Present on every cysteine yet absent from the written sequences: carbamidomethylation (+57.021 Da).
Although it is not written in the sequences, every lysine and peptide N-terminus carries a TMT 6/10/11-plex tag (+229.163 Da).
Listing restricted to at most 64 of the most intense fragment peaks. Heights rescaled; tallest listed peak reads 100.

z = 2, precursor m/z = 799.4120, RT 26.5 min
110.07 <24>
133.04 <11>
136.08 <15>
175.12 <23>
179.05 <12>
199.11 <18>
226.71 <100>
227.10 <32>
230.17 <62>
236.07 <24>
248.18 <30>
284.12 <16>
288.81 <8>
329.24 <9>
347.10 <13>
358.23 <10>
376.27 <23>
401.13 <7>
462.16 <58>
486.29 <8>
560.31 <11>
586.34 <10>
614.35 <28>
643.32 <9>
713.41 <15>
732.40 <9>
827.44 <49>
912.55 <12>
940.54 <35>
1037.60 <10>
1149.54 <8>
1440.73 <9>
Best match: GAQQVNLPVPEGC
Conf.: 99%
Modifications: only the fixed ones
Calculated monoisotopic mass: 1596.8133 Da
Backbone bonds with an ion: 10 of 12
Source protein: Ribulose bisphosphate carboxylase/oxygenase activase, chloroplastic (RCA, P10896)
Residues: 439-451
Precursor neutral mass: 1596.809 Da
Fragment annotation:
179.05: y1
236.07: y2
462.16: y4
358.23: b2
486.29: b3
614.35: b4
713.41: b5
827.44: b6
940.54: b7
1037.60: b8
347.10: y3-H2O
912.55: a7
284.12: int. PEG
133.04: imm. C(cam)
230.17: tag ion

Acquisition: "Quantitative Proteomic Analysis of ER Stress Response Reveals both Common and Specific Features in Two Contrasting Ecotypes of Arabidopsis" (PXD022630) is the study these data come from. The sample originates from Arabidopsis thaliana. Experimental condition: material: whole seedlings. Proteins were digested with trypsin. Which instrument and fragmentation? Q Exactive and HCD.